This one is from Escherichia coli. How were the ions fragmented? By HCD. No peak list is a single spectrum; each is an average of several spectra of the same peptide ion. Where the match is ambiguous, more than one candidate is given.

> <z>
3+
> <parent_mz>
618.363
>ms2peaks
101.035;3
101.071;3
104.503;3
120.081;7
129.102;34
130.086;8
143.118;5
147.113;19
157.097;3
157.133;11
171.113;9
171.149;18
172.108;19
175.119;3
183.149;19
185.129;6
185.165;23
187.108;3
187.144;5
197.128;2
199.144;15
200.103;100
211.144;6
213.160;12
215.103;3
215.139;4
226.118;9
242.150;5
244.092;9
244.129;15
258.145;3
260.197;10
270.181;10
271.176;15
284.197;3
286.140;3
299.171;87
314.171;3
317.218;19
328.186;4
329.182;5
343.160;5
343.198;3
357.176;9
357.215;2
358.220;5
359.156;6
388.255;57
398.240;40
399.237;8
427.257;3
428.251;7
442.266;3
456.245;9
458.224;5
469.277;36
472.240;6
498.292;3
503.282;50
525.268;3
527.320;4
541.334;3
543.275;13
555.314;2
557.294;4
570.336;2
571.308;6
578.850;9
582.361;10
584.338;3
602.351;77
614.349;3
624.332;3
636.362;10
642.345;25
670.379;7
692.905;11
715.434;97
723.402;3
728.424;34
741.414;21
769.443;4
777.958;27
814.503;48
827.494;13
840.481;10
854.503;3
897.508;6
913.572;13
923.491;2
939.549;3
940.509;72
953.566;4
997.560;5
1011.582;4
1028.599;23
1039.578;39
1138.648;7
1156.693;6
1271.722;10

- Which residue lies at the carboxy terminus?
  That is lysine (K).

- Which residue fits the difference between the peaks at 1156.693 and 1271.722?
  Delta = 115.029; match: aspartate (D) (residue mass 115.027).

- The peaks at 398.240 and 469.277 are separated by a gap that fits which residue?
  A residue mass of 71.037, that of alanine (A), matches the observed gap of 71.037.

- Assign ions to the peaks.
  147.11 = y1+ +K | 260.20 = y2+ +L | 317.22 = y3+ +G | 388.26 = y4+ +A | 503.28 = y5+ +D | 602.35 = y6+ +V | 715.43 = y7+ +L | 358.22 = y7++ | 814.50 = y8+ +V | 913.57 = y9+ +V | 1028.60 = y10+ +D | 1156.69 = y11+ +K | 578.85 = y11++ | 1271.72 = y12+ +D | 636.36 = y12++ | 692.91 = y13++ +I | 728.42 = y14++ +A | 777.96 = y15++ +V | 827.49 = y16++ +V | 101.04 = b1+ +[+43.0058]-G | 200.10 = b2+ +V | 299.17 = b3+ +V | 398.24 = b4+ +V | 469.28 = b5+ +A | 582.36 = b6+ +I | 940.51 = b9+ +DKD | 1039.58 = b10+ +V | 1138.65 = b11+ +V | 129.10 = y1-H2O+ | 130.09 = y1-NH3+ | 584.34 = y6-H2O+ | 570.34 = y11-NH3++ | 769.44 = y15-NH3++ | 923.49 = b9-NH3+ | 172.11 = a2+ | 271.18 = a3+ | 1011.58 = a10+ | 143.12 = internal-VA-CO | 157.13 = internal-AI-CO | 171.11 = internal-VA | 171.15 = internal-VV-CO | 185.13 = internal-AI | 185.17 = internal-VL-CO | 187.11 = internal-DV-CO | 199.14 = internal-VV | 213.16 = internal-VL | 215.10 = internal-DV | 242.15 = internal-AGL | 244.09 = internal-DAG | 244.13 = internal-DK | 270.18 = internal-VVA | 284.20 = internal-VAI | 286.14 = internal-VDA | 314.17 = internal-DVV | 328.19 = internal-LVD | 343.16 = internal-VDAG | 343.20 = internal-KDV | 357.18 = internal-DAGL | 357.22 = internal-IDK | 359.16 = internal-DKD | 427.26 = internal-DVVL | 428.25 = internal-AIDK | 442.27 = internal-KDVV | 458.22 = internal-DKDV | 472.24 = internal-IDKD | 399.24 = b4+ isotope

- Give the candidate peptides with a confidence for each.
  [+43.0058]-GVVVAIDKDVVLVDAGLK
Estimated confidence: 99%

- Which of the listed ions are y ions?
  y1, y2, y3, y4, y5, y6, y7, y8, y9, y10, y11, y12, y13, y14, y15 and y16.